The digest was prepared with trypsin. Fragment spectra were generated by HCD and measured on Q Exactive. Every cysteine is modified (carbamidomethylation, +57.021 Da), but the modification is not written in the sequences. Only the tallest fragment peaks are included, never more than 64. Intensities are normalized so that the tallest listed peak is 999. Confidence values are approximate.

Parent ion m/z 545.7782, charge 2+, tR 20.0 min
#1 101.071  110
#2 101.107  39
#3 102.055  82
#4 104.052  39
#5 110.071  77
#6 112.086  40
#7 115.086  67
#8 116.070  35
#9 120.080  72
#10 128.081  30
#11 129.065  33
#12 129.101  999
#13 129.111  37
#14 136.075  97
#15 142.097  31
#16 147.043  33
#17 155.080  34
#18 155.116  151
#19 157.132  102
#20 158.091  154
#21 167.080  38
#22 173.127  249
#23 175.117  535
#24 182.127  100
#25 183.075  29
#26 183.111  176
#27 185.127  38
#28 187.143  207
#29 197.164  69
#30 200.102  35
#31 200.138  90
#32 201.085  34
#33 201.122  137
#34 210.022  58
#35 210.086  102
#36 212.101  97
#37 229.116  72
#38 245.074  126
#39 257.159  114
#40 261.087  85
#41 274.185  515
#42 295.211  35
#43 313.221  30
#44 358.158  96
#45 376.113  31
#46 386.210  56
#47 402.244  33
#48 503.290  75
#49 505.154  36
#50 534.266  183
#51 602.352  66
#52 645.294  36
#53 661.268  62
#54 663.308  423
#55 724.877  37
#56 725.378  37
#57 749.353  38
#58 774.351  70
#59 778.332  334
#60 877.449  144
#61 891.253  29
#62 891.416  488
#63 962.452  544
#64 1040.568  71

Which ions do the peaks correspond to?
175.117: y(1)+ +R
274.185: y(2)+ +V
534.266: y(4)+ +ME
663.308: y(5)+ +E
778.332: y(6)+ +D
891.416: y(7)+ +L
962.452: y(8)+ +A
200.138: b(2)+ +KA
313.221: b(3)+ +L
158.091: y(1)-NH3+
257.159: y(2)-NH3+
645.294: y(5)-H2O+
182.127: b(2)-H2O+
183.111: b(2)-NH3+
295.211: b(3)-H2O+
101.107: a(1)+
157.132: internal AL-CO
185.127: internal AL
201.122: internal LD-CO
229.116: internal LD
245.074: internal DE
261.087: internal EM
358.158: internal LDE
376.113: internal DEM
505.154: internal DEME
102.055: immonium E
104.052: immonium M
112.086: immonium R-NH3
129.111: immonium R

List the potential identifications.
KALDEMEVR (prob. 99%)

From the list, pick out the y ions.
y1, y2, y4, y5, y6, y7 and y8.

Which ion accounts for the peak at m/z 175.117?
The ion y(1)+ accounts for m/z 175.117: the last residue (R), charge 1+.

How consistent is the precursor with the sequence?
m/z calculated: 545.7817. Resulting error: -6.4 ppm.

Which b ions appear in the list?
b2 and b3.